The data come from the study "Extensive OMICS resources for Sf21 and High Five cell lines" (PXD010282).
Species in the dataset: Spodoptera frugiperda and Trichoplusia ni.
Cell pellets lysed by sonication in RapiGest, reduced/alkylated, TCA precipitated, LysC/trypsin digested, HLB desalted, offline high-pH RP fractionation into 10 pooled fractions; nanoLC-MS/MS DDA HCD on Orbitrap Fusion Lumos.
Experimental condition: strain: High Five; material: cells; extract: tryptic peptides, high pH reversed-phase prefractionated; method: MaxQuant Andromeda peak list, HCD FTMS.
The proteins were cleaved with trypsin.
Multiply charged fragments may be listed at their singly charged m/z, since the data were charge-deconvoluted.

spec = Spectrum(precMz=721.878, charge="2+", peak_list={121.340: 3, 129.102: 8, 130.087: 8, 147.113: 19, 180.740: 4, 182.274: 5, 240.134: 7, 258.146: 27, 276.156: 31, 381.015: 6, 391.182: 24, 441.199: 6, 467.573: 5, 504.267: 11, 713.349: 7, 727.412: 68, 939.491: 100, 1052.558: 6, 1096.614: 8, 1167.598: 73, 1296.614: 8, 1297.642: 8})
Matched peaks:
| m/z | ion |
|---|---|
| 147.113 | y1 +K |
| 276.156 | y2 +E |
| 391.182 | y3 +D |
| 504.267 | y4 +I |
| 727.412 | b6 |
| 939.491 | b8 +PD |
| 1167.598 | b10 +ID |
| 129.102 | y1-H2O |
| 130.087 | y1-NH3 |
| 258.146 | y2-H2O |
| 441.199 | int. PDID |
Rank 1: RTLELNPDIDEK (good)
Modified residues: none | Theoretical neutral mass: 1441.7413 Da | Intensity explained: 85% | Precursor neutral mass: 1441.741 Da